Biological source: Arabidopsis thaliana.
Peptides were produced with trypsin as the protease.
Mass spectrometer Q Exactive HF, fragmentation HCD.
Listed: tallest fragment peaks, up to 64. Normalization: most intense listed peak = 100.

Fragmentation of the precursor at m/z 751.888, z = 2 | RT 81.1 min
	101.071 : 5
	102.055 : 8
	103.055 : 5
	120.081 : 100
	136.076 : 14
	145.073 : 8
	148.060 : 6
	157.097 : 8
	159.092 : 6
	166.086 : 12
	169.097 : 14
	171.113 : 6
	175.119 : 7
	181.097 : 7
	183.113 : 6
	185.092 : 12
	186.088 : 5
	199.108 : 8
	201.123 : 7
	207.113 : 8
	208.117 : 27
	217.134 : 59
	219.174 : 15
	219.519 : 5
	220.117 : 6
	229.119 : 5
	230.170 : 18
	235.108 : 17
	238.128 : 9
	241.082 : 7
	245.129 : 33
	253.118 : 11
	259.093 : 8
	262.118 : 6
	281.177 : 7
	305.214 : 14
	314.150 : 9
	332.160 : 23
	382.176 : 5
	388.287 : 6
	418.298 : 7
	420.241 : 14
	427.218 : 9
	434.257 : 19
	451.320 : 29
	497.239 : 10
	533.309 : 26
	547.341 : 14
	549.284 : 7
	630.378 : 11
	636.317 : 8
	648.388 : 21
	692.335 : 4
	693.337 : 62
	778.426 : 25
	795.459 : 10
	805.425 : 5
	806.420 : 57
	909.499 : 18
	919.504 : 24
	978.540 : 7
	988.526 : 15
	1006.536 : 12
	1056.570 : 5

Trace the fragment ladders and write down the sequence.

Charge 2+ and m/z 751.888 put the neutral mass of the precursor at 1501.761 Da.

Beginning at water plus a proton (19.018), read the y ions from the C-terminus:
y1 166.086: +147.068 = F
y2 253.118: +87.032 = S
y4 497.239: +244.121 = perhaps F + P, or L/I + M (order unknown)
The last y ion falls 1005.53 short of MH+, which corresponds to a gap, left open

b ladder as read from the N-terminus, with a proton (1.007) as the base:
b1 420.241: +419.234 = D with the terminal +304.21
b2 549.284: +129.043 = E
b3 636.317: +87.033 = S
b4 693.337: +57.020 = G
b5 806.420: +113.083 = L/I
b6 919.504: +113.084 = L/I
b7 1006.536: +87.032 = S

Putting the steps together: [TMTpro]-DESGLLS[gap 244.121]SF. This is not a full sequence. I and L are not distinguished.

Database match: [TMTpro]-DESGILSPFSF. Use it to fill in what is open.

244.121 Da is PF, whose residues add up to 244.121.
Peptide mass: 1501.763 Da (calculated).

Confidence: near certain, 99%
Fragment assignments:
  166.086 y_1
  253.118 y_2
  497.239 y_4
  420.241 b_1
  549.284 b_2
  636.317 b_3
  693.337 b_4
  806.420 b_5
  919.504 b_6
  1006.536 b_7
  235.108 y_2-H2O
  382.176 y_3-H2O
  988.526 b_7-H2O
  778.426 a_5
  978.540 a_7
  314.150 SPF-H2O internal
  332.160 SPF internal
  102.055 E immonium
  120.081 F immonium
  305.214 tag ion